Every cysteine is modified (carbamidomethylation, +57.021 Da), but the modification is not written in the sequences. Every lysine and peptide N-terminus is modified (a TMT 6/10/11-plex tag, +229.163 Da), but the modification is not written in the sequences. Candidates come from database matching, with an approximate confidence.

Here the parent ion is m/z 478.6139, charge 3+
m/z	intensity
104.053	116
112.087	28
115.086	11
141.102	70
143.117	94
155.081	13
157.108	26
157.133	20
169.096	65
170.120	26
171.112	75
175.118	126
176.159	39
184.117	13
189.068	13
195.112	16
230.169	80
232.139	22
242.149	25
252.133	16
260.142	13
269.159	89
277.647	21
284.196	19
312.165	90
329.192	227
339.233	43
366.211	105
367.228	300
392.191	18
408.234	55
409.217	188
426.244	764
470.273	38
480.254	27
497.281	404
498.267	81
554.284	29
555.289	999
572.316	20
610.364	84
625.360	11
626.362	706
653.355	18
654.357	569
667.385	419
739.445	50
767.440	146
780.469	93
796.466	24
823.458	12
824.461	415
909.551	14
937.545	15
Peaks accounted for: 175.118 is y1, 232.139 is y2, 329.192 is y3, 426.244 is y4, 497.281 is y5, 610.364 is y6, 667.385 is y7, 780.469 is y8, 367.228 is b1, 184.117 is b1++, 498.267 is b2, 555.289 is b3, 654.357 is b4, 767.440 is b5, 824.461 is b6, 937.545 is b7, 157.108 is y1-H2O, 312.165 is y3-NH3, 408.234 is y4-H2O, 409.217 is y4-NH3, 480.254 is b2-H2O, 339.233 is a1, 470.273 is a2, 626.362 is a4, 739.445 is a5, 796.466 is a6, 909.551 is a7, 141.102 is internal AP-CO, 143.117 is internal LG-CO, 155.081 is internal PG, 169.096 is internal AP, 171.112 is internal LG, 189.068 is internal MG, 195.112 is internal PP, 242.149 is internal GIA, 252.133 is internal PPG, 284.196 is internal LGI, 104.053 is M immonium, 112.087 is R-NH3 immonium, 230.169 is tag ion
Match: HMGVLGIAPPGR (99%)
Mods: only the fixed ones; Theoretical neutral mass: 1432.8176 Da; Backbone bonds with an ion: 11 of 11; Species: Nematostella vectensis; Observed mass: 1432.820 Da

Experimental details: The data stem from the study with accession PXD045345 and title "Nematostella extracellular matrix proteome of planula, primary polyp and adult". Sample origin: Nematostella vectensis. Sample conditions: material: decellularized mesoglea (extracellular matrix). Proteins were cut into peptides with trypsin. These spectra were measured on Q Exactive.